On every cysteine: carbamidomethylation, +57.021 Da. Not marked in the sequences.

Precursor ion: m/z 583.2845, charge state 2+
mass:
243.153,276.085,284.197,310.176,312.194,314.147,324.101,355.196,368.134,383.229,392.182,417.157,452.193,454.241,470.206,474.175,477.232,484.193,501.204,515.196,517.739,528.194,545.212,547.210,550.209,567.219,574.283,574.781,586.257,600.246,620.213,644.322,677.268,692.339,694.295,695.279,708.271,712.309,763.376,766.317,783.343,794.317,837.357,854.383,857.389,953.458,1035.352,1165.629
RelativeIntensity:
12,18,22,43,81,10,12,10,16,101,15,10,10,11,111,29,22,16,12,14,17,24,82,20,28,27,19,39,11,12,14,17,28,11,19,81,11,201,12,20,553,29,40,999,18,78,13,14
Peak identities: y(7) 854.383 | y(6) 783.343 | y(5) 712.309 | y(3) 470.206 | b(4) 383.229 | b(3) 312.194 | y(5)-17 695.279 | y(8) 953.458 | y(2) 310.176 | y(7)-17 837.357 | parent-17^2 574.781 | int(AQNC) 474.175 | y(4)-17 567.219 | a(3) 284.197 | y(8)^2 477.232 | y(6)-17 766.317 | parent-18^2 574.283 | y(6)^2 392.182 | int(CY) 324.101 | int(AQN) 314.147 | y(3)-18 452.193
Best candidate: [+27.9949]-IAVAAQNCYK, fairly high
Mods: formylation on the N-terminus; Elemental formula: C50H80N14O16S; Precursor mass error: -4.5 ppm; Matched intensity: 84%; Bonds covered: 6 of 9; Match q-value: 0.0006; Source protein: Triosephosphate isomerase (Tpi1, P17751); Residues the ladder does not order: I1-A2, Q6-N7, Y9-K10

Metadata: Species sampled: Mus musculus. Camk2a+ excitatory neurons in mice were labelled in vivo with a cell-type-specific BONCAT tool (mutant PheRS expressed under Camk2a-Cre), brain regions were dissected, and labelled nascent proteins were enriched and analysed by LC-MS. These runs compare cortex from a BONCAT transgenic mouse with a wild-type background control to identify labelled neuronal proteins. Recorded for this sample: extract: BONCAT-labelled protein enrichment (DBCO beads). The peptides come from proteins digested with trypsin. The mass spectrometer used for acquisition was timsTOF Pro.